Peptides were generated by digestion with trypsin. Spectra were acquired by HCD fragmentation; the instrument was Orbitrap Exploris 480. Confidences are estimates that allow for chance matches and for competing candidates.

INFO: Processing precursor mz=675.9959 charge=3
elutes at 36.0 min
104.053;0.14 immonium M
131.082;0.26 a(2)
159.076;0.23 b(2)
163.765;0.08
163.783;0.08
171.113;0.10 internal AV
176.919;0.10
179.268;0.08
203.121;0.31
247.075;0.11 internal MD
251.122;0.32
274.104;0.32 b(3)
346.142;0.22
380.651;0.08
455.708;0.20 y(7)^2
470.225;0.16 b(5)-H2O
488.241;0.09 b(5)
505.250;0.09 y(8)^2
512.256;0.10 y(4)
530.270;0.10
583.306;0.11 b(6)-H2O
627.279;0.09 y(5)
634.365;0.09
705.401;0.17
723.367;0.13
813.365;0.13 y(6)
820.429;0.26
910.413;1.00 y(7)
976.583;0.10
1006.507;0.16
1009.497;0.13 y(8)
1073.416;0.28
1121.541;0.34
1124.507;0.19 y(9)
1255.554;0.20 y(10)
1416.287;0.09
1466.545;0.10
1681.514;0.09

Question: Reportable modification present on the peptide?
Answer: No, there is none to report.

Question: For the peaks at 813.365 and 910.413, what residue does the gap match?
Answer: Delta = 97.048; match: proline (P) (residue mass 97.053).

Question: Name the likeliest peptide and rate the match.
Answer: SADLTIAVMDVPWDEAHR
Estimated confidence: firm
Probably co-isolated: MVDWDAIQAFR [z=2] - b(3) 346.14, y(5) 634.37, y(6) 705.40, y(7) 820.43, y(8) 1006.51, y(9) 1121.54